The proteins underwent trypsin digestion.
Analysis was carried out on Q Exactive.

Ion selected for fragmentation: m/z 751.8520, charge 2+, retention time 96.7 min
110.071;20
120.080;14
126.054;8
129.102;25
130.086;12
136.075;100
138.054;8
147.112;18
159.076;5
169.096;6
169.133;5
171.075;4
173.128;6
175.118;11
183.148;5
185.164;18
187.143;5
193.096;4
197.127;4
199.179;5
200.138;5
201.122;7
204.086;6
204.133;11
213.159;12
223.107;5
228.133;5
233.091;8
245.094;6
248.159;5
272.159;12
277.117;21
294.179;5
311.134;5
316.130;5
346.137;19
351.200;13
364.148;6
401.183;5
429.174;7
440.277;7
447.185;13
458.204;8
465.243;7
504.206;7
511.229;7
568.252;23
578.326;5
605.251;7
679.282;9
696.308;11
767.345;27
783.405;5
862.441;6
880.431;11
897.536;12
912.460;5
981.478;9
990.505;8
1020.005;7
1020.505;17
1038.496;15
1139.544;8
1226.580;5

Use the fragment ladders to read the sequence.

Precursor m/z 751.8520, charge 2+, neutral mass 1501.689 Da.

Beginning at water plus a proton (19.018), read the y ions from the C-terminus:
y1 147.112: +128.094 = K
y2 204.133: +57.021 = G
y3 351.200: +147.067 = F
y4 511.229: +160.029 = C(+57.02)
y5 568.252: +57.023 = G
y6 696.308: +128.056 = Q
y7 767.345: +71.037 = A
y8 880.431: +113.086 = L/I
y9 981.478: +101.047 = T
y10 1038.496: +57.018 = G
y11 1139.544: +101.048 = T
y12 1226.580: +87.036 = S
MH+ - last y ion: 276.12 = a mass that would fit E + F

Here is the b series, read from the N-terminus and starting from a proton (1.007):
b2 277.117: +276.110 = a mass that would fit E + F
b3 364.148: +87.031 = S

Combined: <gap 276.110>STGTLAQGC(cam)FGK. These steps give only the mass of each gap. Read L as L or I.

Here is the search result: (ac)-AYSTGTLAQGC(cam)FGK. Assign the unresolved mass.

(ac)-AY weighs 276.111, for the gap of 276.110.
Total: 1501.687 Da calculated, 1501.689 Da from the precursor.

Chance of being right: 99%
Identified fragments: imm. F = 120.080, y1-18 = 129.102, y1-17 = 130.086, imm. Y = 136.075, y1 = 147.112, internal-TG = 159.076, y2 = 204.133, internal-GTL = 272.159, b2 = 277.117, b3-18 = 346.137, y3 = 351.200, b3 = 364.148, b4-18 = 447.185, b5-18 = 504.206, y4 = 511.229, y5 = 568.252, b6-18 = 605.251, y6-17 = 679.282, y6 = 696.308, y7 = 767.345, y8 = 880.431, y9 = 981.478, y10 = 1038.496, y11 = 1139.544, y12 = 1226.580